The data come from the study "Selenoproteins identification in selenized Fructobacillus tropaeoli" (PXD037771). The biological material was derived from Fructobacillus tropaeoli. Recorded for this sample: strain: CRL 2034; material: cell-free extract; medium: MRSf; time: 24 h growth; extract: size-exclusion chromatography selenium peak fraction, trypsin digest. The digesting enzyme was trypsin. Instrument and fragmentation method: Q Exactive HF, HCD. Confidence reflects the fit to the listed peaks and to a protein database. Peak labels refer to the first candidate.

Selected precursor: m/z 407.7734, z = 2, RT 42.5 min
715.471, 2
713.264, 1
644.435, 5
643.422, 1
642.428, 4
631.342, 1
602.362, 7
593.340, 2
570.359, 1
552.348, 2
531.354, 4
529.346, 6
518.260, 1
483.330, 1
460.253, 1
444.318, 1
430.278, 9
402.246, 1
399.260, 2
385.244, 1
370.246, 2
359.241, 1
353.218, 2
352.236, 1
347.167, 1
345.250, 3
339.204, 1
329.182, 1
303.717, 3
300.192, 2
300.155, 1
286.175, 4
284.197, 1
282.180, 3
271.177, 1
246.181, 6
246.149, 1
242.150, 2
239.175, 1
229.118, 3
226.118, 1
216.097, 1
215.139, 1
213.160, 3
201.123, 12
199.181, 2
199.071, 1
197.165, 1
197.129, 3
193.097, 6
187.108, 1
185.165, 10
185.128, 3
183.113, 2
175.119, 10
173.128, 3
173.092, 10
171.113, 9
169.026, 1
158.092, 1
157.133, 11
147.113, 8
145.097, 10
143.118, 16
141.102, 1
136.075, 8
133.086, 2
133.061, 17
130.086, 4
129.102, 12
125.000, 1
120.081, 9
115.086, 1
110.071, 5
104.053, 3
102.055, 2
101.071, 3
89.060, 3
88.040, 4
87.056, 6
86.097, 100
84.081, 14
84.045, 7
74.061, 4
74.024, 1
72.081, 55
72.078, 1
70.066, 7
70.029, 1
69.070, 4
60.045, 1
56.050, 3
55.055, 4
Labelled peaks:
- 147.113: y1 +K
- 246.181: y2 +V
- 345.250: y3 +V
- 444.318: y4 +V
- 531.354: y5 +S
- 644.435: y6 +L
- 715.471: y7 +A
- 171.113: b2 +VA
- 284.197: b3 +L
- 129.102: y1-H2O
- 130.086: y1-NH3
- 353.218: b4-H2O
- 143.118: a2
- 399.260: precursor-NH3^2+
- 157.133: int AL-CO
- 173.128: int LS-CO
- 183.113: int LS-H2O
- 185.128: int AL
- 187.108: int SV
- 201.123: int LS
- 282.180: int LSV-H2O
- 300.192: int LSV
- 60.045: imm(S)
- 72.081: imm(V)
- 84.081: imm(K-NH3)
- 86.097: imm(L/I)
Candidates: {"VALSVVVK": "99%"}
Modifications: none
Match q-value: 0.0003
Order taken from the database: none
Apparently also in the isolation window: TALVAALR/2 at m/z 407.76, with b2 173.092, y1 175.119, b3 286.175, y3 359.241, b4 385.244, y4 430.278, y5 529.346, y6 642.428